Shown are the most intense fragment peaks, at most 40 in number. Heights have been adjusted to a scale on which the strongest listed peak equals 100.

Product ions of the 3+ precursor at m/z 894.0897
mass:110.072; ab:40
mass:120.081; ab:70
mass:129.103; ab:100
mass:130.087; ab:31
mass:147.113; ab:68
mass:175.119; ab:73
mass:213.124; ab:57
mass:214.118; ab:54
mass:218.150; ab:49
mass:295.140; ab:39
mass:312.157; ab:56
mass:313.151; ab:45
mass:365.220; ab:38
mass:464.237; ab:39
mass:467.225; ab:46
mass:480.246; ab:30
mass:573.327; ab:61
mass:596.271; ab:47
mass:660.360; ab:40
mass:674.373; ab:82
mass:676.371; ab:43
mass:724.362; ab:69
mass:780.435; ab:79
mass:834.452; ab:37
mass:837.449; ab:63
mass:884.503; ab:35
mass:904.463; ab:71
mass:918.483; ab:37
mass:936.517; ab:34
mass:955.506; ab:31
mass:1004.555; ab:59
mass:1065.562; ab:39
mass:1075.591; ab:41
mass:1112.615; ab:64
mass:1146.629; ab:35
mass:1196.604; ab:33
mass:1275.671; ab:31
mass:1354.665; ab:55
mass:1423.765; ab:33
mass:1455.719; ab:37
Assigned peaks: 110.072 is Imm-H; 120.081 is Imm-F; 175.119 is y_1; 213.124 is b_2; 467.225 is y_3; 596.271 is y_4; 724.362 is y_5; 837.449 is y_6; 936.517 is y_7; 1065.562 is y_8; 1196.604 is y_9; 1354.665 is y_11; 1455.719 is y_12
Candidates, best first:
- [Acetyl]-AVNGNNTFLDHTSAMEVLKEYER 99%
Calculated mass: 2679.2599 Da
Mass error: -4.7 ppm
Bond coverage: 11 of 22
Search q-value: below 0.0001
Source protein: Inosine-5'-monophosphate dehydrogenase (NCU03117, Q7SFX7)
Protein's organism: Neurospora crassa
Measured neutral mass: 2679.247 Da

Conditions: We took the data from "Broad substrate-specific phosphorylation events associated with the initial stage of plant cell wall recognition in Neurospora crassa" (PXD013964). Biological source: Neurospora crassa. Conditions of this sample: strain: FGSC 2489; genotype: wild type; medium: Vogel's salts, pre-grown on 2% sucrose; treatment: D-galacturonic acid + L-rhamnose; dose: 1 mM each; time: 2 minute. The sample was digested using trypsin. Spectra were acquired on Q Exactive.